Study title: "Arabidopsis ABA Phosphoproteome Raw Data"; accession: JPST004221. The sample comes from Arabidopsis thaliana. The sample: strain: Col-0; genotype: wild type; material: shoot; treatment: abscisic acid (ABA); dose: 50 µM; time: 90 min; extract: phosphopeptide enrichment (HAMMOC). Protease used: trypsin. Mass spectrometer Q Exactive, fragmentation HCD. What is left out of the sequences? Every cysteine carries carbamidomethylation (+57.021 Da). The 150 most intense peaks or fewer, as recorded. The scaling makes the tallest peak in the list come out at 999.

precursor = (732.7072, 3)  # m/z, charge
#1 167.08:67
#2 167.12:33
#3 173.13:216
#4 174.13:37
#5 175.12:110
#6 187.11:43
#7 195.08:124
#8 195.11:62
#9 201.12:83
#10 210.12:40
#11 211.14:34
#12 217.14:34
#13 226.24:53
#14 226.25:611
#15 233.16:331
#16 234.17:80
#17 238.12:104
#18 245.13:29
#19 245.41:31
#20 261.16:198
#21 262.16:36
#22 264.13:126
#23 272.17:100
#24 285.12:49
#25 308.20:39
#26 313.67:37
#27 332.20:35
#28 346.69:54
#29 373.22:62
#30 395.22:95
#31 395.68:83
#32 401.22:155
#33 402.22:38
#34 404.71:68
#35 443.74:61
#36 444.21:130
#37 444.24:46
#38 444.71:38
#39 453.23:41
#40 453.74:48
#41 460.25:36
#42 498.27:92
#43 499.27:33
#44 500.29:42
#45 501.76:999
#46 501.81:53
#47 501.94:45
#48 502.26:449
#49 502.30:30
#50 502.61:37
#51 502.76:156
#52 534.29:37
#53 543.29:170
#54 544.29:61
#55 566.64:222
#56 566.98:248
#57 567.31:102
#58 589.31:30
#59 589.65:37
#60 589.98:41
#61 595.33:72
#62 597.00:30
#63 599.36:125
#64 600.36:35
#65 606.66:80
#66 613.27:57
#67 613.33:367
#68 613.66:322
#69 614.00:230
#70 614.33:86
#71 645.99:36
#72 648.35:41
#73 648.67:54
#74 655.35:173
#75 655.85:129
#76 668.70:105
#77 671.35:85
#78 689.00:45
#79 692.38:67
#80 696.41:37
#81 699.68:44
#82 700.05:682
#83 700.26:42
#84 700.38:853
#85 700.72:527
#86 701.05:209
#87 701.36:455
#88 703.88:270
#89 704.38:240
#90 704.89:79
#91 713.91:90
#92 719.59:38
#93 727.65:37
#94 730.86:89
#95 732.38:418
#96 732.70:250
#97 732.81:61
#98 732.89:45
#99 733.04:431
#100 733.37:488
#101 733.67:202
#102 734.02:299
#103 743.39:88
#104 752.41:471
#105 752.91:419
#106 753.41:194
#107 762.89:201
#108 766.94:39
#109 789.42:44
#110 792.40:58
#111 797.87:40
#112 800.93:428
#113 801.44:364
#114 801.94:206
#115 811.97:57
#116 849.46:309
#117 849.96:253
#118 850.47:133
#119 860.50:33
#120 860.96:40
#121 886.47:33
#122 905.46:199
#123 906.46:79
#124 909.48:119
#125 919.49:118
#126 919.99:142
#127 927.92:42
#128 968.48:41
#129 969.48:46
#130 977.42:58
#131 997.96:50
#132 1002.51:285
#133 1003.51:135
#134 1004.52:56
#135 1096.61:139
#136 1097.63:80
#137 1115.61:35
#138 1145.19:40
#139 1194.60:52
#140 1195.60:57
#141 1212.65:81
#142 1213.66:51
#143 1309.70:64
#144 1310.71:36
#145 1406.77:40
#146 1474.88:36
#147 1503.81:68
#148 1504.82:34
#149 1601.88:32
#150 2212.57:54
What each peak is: 175.12 -> y1, 543.29 -> y5, 671.35 -> y6, 404.71 -> y7++, 905.46 -> y8, 453.23 -> y8++, 1002.51 -> y9, 501.76 -> y9++, 1212.65 -> y11, 1309.70 -> y12, 655.35 -> y12++, 703.88 -> y13++, 1503.81 -> y14, 752.41 -> y14++, 800.93 -> y15++, 849.46 -> y16++, 968.48 -> y18++, 645.99 -> y18+++, 261.16 -> b2, 332.20 -> b3, 1194.60 -> b11, 919.49 -> y18-H3PO4++, 401.22 -> b4-H3PO4, 498.27 -> b5-H3PO4, 595.33 -> b6-H3PO4, 692.38 -> b7-H3PO4, 789.42 -> b8-H3PO4, 1096.61 -> b11-H3PO4, 233.16 -> a2, 700.05 -> precursor-H3PO4+++, 732.70 -> precursor+++, 167.12 -> int(PP-CO), 195.11 -> int(PP), 211.14 -> int(PL), 308.20 -> int(PPL), 502.30 -> int(PPPPL), 599.36 -> int(PPPPPL), 234.17 -> a2 M+1, 262.16 -> b2 M+1, 402.22 -> b4-H3PO4 M+1, 499.27 -> b5-H3PO4 M+1, 502.26 -> y9++ M+1, 502.76 -> y9++ M+2, 544.29 -> y5 M+1, 600.36 -> int(PPPPPL) M+1, 655.85 -> y12++ M+1, 700.38 -> precursor-H3PO4+++ M+1, 700.72 -> precursor-H3PO4+++ M+2, 701.05 -> precursor-H3PO4+++ M+3, 704.38 -> y13++ M+1, 733.04 -> precursor+++ M+1, 733.37 -> precursor+++ M+2, 752.91 -> y14++ M+1, 753.41 -> y14++ M+2, 801.44 -> y15++ M+1, 801.94 -> y15++ M+2, 849.96 -> y16++ M+1, 850.47 -> y16++ M+2, 906.46 -> y8 M+1, 919.99 -> y18-H3PO4++ M+1, 1003.51 -> y9 M+1, 1004.52 -> y9 M+2, 1195.60 -> b11 M+1, 1213.66 -> y11 M+1, 1310.71 -> y12 M+1, 1504.82 -> y14 M+1
Sequence: FIAS(+79.97)PPPPPPLPPHQPAAER
Confidence in the match: high
Close rivals: -
Calculated mass: 2195.0929 Da
Intensity explained: 61%
Backbone bonds with an ion: 14 of 19